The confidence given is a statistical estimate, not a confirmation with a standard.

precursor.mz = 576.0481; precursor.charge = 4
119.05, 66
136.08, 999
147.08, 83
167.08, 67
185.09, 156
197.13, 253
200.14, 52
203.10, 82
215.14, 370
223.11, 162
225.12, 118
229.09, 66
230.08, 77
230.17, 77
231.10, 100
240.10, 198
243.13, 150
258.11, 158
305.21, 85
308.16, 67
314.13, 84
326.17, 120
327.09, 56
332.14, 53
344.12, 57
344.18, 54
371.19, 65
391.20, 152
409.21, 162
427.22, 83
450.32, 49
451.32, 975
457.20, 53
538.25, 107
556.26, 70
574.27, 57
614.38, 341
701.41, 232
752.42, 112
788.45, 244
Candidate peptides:
#1 ELTTEIDNNIEQISSYK[+304.2071]: 0.90
PTMs: a TMTpro tag on K17
Calculated monoisotopic mass: 2300.1708 Da
Precursor error: -3.3 ppm
Cleavages seen: 7 of 16
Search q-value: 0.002
Species: Homo sapiens
Neutral mass: 2300.163 Da
Ions assigned:
  136.08 immonium Y
  451.32 y1
  215.14 a2
  614.38 y2
  788.45 y4
  701.41 y3
  240.10 internal EQ-H2O
  258.11 internal EQ
  185.09 internal TT-H2O
  243.13 b2
  326.17 b3-H2O
  225.12 b2-H2O
  231.10 internal TE
  305.21 whole tag
  314.13 internal TTE-H2O
  427.22 b4-H2O
  203.10 internal TT
  230.08 internal DN
  556.26 b5-H2O
  229.09 internal NN
  371.19 internal IEQ
  574.27 b5
  344.12 internal DNN
  344.18 b3
  332.14 internal TTE
  457.20 internal IDNN

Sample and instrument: The origin of the sample is Rattus norvegicus. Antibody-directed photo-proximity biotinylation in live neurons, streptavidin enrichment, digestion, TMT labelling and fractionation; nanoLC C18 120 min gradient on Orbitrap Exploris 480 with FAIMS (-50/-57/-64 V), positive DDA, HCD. The sample: material: primary neurons. Peptides were generated by digestion with trypsin. The peptides were measured on Orbitrap Exploris 480. Charge deconvolution was applied to those fragments whose charge was readable.